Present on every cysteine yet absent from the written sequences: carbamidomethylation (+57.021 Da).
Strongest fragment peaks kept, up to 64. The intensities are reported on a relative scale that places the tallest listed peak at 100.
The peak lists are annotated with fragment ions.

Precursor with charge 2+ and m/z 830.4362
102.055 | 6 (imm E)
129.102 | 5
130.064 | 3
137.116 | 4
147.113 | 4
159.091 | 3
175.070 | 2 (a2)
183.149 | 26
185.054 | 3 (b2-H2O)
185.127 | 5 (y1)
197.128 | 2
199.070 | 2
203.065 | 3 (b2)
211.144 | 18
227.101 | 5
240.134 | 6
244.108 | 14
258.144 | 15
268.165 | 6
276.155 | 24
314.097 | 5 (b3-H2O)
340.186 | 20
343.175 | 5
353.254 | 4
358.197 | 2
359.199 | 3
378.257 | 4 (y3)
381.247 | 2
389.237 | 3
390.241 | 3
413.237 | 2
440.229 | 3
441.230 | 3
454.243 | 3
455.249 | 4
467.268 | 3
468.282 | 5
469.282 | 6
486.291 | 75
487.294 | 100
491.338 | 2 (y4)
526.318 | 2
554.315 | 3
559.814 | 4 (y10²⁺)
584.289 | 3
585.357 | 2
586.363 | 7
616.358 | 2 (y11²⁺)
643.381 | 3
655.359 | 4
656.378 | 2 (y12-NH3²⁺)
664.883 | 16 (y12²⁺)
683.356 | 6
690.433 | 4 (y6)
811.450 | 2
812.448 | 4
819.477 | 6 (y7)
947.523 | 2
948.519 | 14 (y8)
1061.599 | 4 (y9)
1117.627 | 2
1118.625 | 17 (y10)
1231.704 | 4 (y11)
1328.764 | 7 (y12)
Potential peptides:
* DSEPLGIEEAQIGK[+8.0142]R[+10.0083], 99%
Formula: C57[13C]12H116N14[15N]6O26
Cleavages seen: 11 of 14
Species: Homo sapiens
Precursor neutral mass: 1658.858 Da

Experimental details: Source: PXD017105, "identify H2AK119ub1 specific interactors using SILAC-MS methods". Sample species: Homo sapiens. Sample conditions: strain: HEK293T; material: nuclear extract pull-down; extract: mononucleosome pull-down, in-gel digest; bait: H2AK119ub1 mononucleosome and unmodified H2A mononucleosome mixed. The digestion used trypsin. Recorded with HCD fragmentation (instrument: Q Exactive).